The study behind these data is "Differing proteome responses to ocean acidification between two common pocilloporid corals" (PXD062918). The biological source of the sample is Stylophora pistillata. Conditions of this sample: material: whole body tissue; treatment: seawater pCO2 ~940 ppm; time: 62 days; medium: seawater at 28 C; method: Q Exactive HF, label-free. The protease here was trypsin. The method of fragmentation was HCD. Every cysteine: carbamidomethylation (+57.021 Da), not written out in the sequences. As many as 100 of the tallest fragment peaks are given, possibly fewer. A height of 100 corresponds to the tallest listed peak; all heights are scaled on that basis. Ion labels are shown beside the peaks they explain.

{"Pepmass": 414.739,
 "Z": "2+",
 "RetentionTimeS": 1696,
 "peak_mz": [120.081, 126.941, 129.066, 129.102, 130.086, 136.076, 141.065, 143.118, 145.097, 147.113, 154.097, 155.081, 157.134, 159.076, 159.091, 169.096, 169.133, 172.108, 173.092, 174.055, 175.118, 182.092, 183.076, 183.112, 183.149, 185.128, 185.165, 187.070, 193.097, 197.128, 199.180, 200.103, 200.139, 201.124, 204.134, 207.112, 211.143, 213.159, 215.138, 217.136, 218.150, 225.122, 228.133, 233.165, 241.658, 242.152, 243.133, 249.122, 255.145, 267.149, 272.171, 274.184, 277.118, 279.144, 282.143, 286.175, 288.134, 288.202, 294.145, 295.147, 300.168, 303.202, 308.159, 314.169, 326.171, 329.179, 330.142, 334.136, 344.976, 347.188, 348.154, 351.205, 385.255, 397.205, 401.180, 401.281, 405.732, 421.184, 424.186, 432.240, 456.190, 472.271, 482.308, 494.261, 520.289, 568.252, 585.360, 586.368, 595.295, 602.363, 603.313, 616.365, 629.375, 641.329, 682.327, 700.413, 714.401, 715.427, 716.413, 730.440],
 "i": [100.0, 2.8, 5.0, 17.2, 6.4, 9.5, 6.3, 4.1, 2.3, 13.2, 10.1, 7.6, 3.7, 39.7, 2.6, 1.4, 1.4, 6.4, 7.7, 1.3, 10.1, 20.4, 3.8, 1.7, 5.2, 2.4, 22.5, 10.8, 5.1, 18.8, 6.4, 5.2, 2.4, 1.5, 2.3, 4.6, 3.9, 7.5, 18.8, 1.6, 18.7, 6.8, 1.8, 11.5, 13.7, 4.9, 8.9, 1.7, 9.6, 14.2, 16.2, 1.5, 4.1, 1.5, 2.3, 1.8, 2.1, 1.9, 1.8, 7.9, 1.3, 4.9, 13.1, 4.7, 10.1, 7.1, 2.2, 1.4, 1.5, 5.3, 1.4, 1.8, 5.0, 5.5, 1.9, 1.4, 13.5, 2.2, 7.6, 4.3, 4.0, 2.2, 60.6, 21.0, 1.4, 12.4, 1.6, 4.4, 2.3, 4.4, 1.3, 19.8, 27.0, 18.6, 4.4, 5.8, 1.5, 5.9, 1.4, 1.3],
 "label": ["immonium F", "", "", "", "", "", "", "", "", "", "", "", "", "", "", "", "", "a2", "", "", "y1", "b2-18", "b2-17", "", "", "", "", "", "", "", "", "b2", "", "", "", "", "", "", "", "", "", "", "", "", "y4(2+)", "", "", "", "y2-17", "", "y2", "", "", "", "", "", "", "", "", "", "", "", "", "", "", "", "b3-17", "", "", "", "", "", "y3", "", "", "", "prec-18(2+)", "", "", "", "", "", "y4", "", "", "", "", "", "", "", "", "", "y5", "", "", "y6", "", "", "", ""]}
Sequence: QAFPLPR (firm, 99%)
Mods: none | Formula: C39H61N11O9 | Intensity explained: 36% | Bonds covered: 6 of 6 | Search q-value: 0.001 | Protein: 15-oxoprostaglandin 13-reductase (Zadh2, A0A2B4SPR5) | Protein positions: 114-120 | Precursor neutral mass: 827.463 Da